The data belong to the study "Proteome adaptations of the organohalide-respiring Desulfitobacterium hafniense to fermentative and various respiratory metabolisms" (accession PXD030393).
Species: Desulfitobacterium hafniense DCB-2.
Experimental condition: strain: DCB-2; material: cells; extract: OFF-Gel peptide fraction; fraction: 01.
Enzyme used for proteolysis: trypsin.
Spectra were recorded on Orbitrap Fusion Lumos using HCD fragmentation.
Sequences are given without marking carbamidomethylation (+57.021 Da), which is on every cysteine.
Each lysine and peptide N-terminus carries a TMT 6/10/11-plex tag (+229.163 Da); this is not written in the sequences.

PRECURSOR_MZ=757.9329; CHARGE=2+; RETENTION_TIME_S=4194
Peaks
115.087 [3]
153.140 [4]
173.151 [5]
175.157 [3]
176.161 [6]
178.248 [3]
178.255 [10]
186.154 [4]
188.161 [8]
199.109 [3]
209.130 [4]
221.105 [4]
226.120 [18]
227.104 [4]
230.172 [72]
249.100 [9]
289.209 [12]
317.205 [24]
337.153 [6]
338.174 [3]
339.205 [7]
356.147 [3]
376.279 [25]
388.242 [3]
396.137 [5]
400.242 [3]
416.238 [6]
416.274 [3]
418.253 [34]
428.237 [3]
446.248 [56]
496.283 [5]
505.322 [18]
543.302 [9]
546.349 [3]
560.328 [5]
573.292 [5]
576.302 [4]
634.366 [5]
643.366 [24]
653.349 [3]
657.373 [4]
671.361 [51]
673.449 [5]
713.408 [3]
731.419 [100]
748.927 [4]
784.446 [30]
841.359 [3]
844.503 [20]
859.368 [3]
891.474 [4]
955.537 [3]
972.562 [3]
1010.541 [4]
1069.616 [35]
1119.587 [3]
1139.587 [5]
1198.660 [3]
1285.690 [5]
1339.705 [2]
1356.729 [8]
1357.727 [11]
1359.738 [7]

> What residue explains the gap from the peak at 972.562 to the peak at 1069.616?
A residue mass of 97.053, that of proline (P), matches the observed gap of 97.054.

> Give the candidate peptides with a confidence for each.
SEPQLPEEK
Reliability: high, 99%

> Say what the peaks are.
731.419  y4
230.172  tag ion
446.248  b2
671.361  b4
1069.616  y7
418.253  a2
784.446  b5
376.279  y1
317.205  b1
643.366  a4
844.503  y5
505.322  y2
226.120  internal-PQ
289.209  a1
543.302  b3
339.205  internal-PQL
634.366  y3
1139.587  b8
748.927  prec-H2O++
1010.541  b7
227.104  internal-EP
972.562  y6
356.147  internal-PEE
428.237  b2-H2O
713.408  y4-H2O
1198.660  y8
199.109  internal-EP-CO
955.537  y6-NH3
653.349  b4-H2O

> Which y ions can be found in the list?
y1, y2, y3, y4, y5, y6, y7 and y8.